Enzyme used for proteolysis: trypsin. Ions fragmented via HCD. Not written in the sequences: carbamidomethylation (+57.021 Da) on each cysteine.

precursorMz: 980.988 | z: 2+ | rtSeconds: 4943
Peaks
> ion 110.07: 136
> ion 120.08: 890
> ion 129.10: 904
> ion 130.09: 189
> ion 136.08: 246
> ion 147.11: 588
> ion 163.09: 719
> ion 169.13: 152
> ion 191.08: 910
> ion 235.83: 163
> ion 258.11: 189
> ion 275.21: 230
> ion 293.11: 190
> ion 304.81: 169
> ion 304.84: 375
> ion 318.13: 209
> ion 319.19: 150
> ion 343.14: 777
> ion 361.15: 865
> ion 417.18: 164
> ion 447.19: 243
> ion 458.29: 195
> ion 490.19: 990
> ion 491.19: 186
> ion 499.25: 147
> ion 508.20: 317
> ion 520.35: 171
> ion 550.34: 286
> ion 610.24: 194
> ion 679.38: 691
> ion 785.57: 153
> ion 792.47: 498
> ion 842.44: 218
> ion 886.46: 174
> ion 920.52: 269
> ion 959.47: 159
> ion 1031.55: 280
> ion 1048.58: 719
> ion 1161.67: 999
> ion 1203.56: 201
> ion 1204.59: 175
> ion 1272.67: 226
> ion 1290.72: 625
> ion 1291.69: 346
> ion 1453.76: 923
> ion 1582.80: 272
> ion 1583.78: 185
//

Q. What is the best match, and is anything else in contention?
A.
* (+43.01)-FSTEYELQQLEQFKK - 0.99

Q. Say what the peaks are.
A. 147.11 y1; 275.21 y2; 550.34 y4; 679.38 y5; 792.47 y6; 920.52 y7; 1048.58 y8; 1161.67 y9; 1290.72 y10; 1453.76 y11; 1582.80 y12; 842.44 y13++; 191.08 b1; 508.20 b4; 129.10 y1-H2O; 130.09 y1-NH3; 1031.55 y8-NH3; 1272.67 y10-H2O; 361.15 b3-H2O; 490.19 b4-H2O; 163.09 a1; 258.11 internal EQ; 293.11 internal EY; 499.25 internal ELQQ; 120.08 imm. F; 136.08 imm. Y

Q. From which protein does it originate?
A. Aminopeptidase N (ANPEP, P15144), residues 909 to 923.